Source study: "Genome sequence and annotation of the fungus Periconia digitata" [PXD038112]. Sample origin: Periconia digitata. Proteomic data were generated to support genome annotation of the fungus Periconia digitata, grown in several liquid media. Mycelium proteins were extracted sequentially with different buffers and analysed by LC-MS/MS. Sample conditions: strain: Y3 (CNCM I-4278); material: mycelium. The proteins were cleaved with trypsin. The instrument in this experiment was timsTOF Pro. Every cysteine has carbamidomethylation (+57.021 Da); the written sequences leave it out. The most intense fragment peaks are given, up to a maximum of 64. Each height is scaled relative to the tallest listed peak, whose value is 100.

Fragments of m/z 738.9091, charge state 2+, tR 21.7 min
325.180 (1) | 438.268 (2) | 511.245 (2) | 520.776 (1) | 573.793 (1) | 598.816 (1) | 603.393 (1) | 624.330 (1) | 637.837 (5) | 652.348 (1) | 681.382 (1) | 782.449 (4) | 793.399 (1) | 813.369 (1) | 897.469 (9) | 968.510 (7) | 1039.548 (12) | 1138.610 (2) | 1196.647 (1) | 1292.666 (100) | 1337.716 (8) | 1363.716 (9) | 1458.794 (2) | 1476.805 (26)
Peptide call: LAPGVAADIGHINTK, highly likely
Modified residues: none | Calculated monoisotopic mass: 1475.8096 Da | Matched intensity: 89% | Bonds covered: 7 of 14 | Protein match: Malate dehydrogenase (PDIGIT_LOCUS4248, A0A9W4UA77) | Precursor neutral mass: 1475.804 Da
Matched peaks: b5 at 438.268; int PGVAAD at 511.245; y13-H2O(2+) at 637.837; y6-NH3 at 652.348; y7 at 782.449; y8 at 897.469; y9 at 968.510; y10 at 1039.548; y11 at 1138.610; y13 at 1292.666; y14 at 1363.716; parent at 1476.805